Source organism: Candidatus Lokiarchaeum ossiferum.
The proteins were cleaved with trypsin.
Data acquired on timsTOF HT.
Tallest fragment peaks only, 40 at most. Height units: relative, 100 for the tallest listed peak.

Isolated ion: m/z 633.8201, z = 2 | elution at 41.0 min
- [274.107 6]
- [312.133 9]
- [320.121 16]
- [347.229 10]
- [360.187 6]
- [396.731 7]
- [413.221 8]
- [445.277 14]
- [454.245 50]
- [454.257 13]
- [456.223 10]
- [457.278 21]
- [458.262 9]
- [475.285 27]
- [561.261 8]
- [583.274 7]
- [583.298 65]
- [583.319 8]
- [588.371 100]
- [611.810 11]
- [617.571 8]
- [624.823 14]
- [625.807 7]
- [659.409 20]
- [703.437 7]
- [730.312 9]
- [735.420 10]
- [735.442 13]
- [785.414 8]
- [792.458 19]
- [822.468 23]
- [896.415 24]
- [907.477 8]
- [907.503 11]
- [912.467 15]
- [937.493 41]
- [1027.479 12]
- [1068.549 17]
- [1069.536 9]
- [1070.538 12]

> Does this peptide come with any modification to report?
No, none to report.

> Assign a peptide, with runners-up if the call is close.
TPMDYTILQGK (confident, 99%)

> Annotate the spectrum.
312.133 b3-H2O+; 445.277 y4+; 583.298 y10++; 624.823 precursor-H2O++; 659.409 y6+; 822.468 y7+; 937.493 y8+; 1068.549 y9+

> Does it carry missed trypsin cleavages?
Count: 0.

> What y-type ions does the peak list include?
y4, y6, y7, y8, y9 and y10.

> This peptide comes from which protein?
Roadblock/LAMTOR2 domain-containing protein (NEF87_001349, A0ABY6HR60), residues 196 to 206.